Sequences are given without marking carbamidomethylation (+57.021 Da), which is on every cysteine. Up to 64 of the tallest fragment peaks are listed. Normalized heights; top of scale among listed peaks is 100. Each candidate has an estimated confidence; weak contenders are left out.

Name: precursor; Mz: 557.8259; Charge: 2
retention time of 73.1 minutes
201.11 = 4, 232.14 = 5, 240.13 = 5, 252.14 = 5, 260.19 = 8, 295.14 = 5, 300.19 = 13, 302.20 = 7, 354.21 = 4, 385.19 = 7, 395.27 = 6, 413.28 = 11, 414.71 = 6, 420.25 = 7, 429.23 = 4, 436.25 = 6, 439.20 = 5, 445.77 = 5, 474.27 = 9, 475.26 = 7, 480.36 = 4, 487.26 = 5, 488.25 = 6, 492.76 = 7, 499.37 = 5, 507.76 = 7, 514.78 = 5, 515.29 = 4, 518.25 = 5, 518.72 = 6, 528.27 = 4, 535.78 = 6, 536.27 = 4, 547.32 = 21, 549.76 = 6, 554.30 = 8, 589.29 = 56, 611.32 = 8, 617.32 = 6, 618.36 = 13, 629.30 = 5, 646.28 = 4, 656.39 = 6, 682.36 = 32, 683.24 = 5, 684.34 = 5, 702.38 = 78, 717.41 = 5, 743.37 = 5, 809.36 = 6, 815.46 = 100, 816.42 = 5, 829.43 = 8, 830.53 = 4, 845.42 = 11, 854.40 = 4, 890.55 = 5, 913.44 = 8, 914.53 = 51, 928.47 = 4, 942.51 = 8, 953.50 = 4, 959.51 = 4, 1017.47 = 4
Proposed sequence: SLVLLDEIGR
Reliability: high
Monoisotopic mass: 1113.6394 Da
Mass error: -1.9 ppm
Matched intensity: 48%
Bonds covered: 6 of 9
Protein match: DNA mismatch repair protein MutS (mutS, A5FJ63)
Protein's organism: Flavobacterium johnsoniae
Observed mass: 1113.637 Da
Residues whose order the peaks leave open: S1-L2, E7-I8, G9-R10
Peak annotations: y2+ 232.14; b3+ 300.19; b4-H2O+ 395.27; b4+ 413.28; y4+ 474.27; y5+ 589.29; y6+ 702.38; y7+ 815.46; y8+ 914.53

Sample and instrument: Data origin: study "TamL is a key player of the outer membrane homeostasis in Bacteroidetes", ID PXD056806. Organism of origin: Flavobacterium johnsoniae. Sample details: medium: CYE medium. The sample was digested using trypsin. The instrument was timsTOF Pro.